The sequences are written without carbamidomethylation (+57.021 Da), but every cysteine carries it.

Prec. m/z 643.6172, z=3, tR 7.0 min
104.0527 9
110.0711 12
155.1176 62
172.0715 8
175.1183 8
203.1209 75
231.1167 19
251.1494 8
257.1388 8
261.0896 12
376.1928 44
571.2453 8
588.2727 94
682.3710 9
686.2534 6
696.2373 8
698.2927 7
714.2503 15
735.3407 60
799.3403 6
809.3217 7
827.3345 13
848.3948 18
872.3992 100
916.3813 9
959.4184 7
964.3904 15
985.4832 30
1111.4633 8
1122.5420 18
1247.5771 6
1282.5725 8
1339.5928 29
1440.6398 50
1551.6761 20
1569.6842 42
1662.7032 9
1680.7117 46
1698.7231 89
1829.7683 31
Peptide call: VMEETGCHIHFPDSNR - 0.99
Molecular formula: C80H121N25O27S2
Monoisotopic mass: 1927.8305 Da
Precursor mass error: -0.4 ppm
Matched intensity: 79%
Neutral mass: 1927.830 Da
Annotation: {"imm. M": 104.0527, "imm. H": 110.0711, "y1": 175.1183, "a2": 203.1209, "b2": 231.1167, "internal HI": 251.1494, "internal ME": 261.0896, "y3": 376.1928, "y5-17": 571.2453, "y5": 588.2727, "y6": 735.3407, "y7": 872.3992, "y8": 985.4832, "y9": 1122.5420, "y10": 1282.5725, "y11": 1339.5928, "y12": 1440.6398, "y13-18": 1551.6761, "y13": 1569.6842, "y14-18": 1680.7117, "y14": 1698.7231, "y15": 1829.7683}

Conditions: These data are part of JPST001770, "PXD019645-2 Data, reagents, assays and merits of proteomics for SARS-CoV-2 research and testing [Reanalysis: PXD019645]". Proteolysis: trypsin. The instrument in this experiment was Orbitrap Fusion Lumos.